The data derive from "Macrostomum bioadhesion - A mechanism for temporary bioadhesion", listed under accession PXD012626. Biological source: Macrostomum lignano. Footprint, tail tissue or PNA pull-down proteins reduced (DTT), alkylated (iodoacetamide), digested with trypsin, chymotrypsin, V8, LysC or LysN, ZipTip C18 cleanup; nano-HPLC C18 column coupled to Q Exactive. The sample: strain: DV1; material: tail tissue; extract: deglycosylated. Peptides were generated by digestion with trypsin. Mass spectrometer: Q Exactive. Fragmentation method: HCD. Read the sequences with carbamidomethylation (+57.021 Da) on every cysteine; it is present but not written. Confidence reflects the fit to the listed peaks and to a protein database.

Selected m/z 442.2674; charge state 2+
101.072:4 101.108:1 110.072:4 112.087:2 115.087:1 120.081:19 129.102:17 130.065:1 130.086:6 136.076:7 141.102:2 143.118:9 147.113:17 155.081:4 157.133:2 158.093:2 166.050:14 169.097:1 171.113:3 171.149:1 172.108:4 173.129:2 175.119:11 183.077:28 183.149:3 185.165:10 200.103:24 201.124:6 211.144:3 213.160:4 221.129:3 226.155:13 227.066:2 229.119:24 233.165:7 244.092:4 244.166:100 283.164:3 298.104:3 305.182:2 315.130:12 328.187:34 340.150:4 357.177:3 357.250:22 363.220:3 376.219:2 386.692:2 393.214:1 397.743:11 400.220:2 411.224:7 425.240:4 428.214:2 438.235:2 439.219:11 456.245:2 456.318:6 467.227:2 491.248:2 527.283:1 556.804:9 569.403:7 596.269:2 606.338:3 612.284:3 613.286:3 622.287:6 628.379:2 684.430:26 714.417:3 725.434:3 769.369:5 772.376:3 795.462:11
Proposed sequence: AQDLVLPK
Assignment confidence: very high, 99%
Mods: none
Precursor mass error: +3.1 ppm
Intensity explained: 69%
Bond coverage: 6 of 7
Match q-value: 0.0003
Interpreted peaks: 101.07 imm. Q; 101.11 imm. K; 129.10 y1-18; 130.09 y1-17; 147.11 y1; 172.11 a2; 183.08 b2-17; 183.15 int(LP-28); 185.17 int(LV-28); 200.10 b2; 201.12 int(DL-28); 211.14 int(LP); 213.16 int(LV); 226.16 y2-18; 229.12 int(DL); 244.09 int(QD); 244.17 y2; 298.10 b3-17; 315.13 b3; 328.19 int(DLV); 357.18 int(QDL); 357.25 y3; 397.74 y7-18^2+; 400.22 a4; 428.21 b4; 456.25 int(QDLV); 456.32 y4; 527.28 b5; 569.40 y5; 684.43 y6; 795.46 y7-17